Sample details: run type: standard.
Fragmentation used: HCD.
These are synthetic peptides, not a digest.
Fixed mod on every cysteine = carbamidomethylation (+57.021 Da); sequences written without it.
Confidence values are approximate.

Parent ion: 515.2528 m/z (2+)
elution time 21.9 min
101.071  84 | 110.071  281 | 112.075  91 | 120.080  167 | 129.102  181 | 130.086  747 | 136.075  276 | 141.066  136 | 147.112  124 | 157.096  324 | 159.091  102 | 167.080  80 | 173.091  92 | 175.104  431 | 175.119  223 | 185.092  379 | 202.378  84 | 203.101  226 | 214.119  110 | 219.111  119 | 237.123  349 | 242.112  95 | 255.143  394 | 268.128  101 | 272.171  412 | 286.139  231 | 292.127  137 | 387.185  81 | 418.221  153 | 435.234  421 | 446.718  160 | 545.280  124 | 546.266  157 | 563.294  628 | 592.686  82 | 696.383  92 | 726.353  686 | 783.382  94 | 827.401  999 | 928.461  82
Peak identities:
175.12,y1
272.17,y2
435.23,y3
563.29,y4
726.35,y5
827.40,y6
928.46,y7
203.10,b2
255.14,y2-NH3
545.28,y4-H2O
546.27,y4-NH3
185.09,b2-H2O
286.14,b3-H2O
175.10,a2
292.13,YQ internal
101.07,immonium Q
136.08,immonium Y
Match: TTTYQYPR
Posterior probability: 0.99
Close rivals: none
Mods: none
Molecular formula: C46H68N12O15
Precursor mass error: -1.6 ppm
Share of listed intensity explained: 61%
Bond coverage: 7 of 7
Precursor neutral mass: 1028.491 Da
Stretches of unproven order: none